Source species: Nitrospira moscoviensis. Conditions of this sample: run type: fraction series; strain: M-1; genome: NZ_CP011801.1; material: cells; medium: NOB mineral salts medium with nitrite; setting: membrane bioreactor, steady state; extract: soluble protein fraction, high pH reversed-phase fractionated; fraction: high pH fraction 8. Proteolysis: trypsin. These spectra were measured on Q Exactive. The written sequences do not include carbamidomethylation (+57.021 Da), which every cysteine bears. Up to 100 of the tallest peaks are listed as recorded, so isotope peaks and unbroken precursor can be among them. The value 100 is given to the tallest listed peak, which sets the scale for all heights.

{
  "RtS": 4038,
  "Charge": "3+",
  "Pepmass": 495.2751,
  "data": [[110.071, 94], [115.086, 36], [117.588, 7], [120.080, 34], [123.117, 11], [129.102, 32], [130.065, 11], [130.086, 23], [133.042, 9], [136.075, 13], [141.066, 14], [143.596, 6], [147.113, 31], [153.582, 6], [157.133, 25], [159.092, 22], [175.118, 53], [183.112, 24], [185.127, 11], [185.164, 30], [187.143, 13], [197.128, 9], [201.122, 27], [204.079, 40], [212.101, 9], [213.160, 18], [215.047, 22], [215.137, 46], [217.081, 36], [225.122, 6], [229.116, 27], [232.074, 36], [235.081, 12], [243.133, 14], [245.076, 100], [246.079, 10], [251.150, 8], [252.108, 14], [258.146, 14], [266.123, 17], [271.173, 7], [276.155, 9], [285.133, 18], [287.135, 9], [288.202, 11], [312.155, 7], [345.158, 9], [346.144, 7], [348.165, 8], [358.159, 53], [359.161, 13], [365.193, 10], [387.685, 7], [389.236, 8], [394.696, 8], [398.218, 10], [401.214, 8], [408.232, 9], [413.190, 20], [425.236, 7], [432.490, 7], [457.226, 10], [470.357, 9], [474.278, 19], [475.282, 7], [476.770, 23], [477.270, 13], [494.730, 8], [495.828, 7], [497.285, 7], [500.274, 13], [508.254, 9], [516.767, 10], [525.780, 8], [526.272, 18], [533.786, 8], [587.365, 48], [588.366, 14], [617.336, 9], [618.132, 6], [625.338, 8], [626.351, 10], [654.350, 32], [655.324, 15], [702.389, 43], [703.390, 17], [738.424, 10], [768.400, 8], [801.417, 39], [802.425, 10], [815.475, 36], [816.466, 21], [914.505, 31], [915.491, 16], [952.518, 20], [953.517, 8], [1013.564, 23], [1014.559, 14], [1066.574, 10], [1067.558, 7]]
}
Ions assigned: 110.071 imm(H), 358.159 b3, 801.417 y6, 120.080 imm(F), 654.350 y5, 129.102 y1-18, 914.505 y7, 147.113 y1, 229.116 b2, 201.122 a2, 1013.564 y8, 130.086 y1-17, 413.190 internal FHQ, 526.272 internal IFHQ, 1014.559 y8 isotope, 258.146 y2-18, 359.161 b3 isotope, 500.274 y4-17, 130.065 y2-17^2+, 457.226 internal DEIV, 398.218 internal IFH, 802.425 y6 isotope, 276.155 y2, 389.236 y3, 401.214 y6^2+, 497.285 internal VIFH
Ranked matches:
1. IDEIVIFHQLEK (confident)
Elemental formula: C69H110N16O20 | Calculated monoisotopic mass: 1482.8082 Da | Matched intensity: 33% | Cleavages seen: 9 of 11 | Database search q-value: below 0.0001 | From protein: Negative regulator of genetic competence ClpC/MecB (clpC, A0A0K2GD33) | Location: 701-712 | Species: Nitrospira moscoviensis | Neutral mass: 1482.803 Da | Order not fixed by the main ion series: I1-D2, H8-Q9
Another precursor seems to contribute: ACALNHLDIWIR, charge 3, m/z 494.59; its peaks: 175.118 y1, 232.074 b2, 288.202 y2, 474.278 y3, 587.365 y4, 702.389 y5, 815.475 y6, 1066.574 y8